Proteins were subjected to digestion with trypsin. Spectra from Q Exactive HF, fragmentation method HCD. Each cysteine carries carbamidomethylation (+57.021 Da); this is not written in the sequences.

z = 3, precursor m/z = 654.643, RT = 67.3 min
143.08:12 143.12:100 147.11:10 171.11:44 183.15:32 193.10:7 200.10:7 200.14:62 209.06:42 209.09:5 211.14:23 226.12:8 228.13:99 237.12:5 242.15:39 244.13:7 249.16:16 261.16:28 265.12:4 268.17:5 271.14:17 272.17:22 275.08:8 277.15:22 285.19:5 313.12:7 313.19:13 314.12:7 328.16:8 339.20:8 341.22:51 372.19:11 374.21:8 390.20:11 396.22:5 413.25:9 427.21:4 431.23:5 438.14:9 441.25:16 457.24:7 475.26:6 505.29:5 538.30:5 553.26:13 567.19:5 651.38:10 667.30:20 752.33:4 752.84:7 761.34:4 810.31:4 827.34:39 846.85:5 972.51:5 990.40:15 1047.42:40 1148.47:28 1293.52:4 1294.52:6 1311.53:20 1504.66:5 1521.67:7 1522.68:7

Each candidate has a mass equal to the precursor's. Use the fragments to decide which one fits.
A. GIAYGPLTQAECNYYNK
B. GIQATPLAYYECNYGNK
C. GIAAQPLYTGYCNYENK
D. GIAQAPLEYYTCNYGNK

(C)

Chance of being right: 0.99
Labelled peaks: 143.12 is a2, 171.11 is b2, 1047.42 is y8, 827.34 is y6, 242.15 is b3, 183.15 is int PL-CO, 261.16 is y2, 1148.47 is y9, 211.14 is int PL, 277.15 is int LY, 667.30 is y5, 1311.53 is y10, 271.14 is int AAQ, 249.16 is int LY-CO, 441.25 is b5, 990.40 is y7, 553.26 is y4, 313.19 is b4, 143.08 is int AA, 372.19 is y3-H2O, 390.20 is y3, 651.38 is b7, 147.11 is y1, 438.14 is int YCN, 413.25 is a5, 374.21 is int PLY, 339.20 is int QPL, 275.08 is int CN, 226.12 is int QP, 1522.68 is y12 isotope, 244.13 is y2-NH3, 1521.67 is y12, 200.10 is int AQ, 752.84 is y12-H2O^2 isotope, 475.26 is int PLYT, 1294.52 is y10-NH3, 567.19 is int CNYE, 538.30 is b6, 237.12 is int YT-CO, 1504.66 is y12-NH3, 285.19 is a4, 972.51 is b10, 761.34 is y12^2, 752.33 is y12-H2O^2, 1293.52 is y10-H2O, 265.12 is int YT, 810.31 is y6-NH3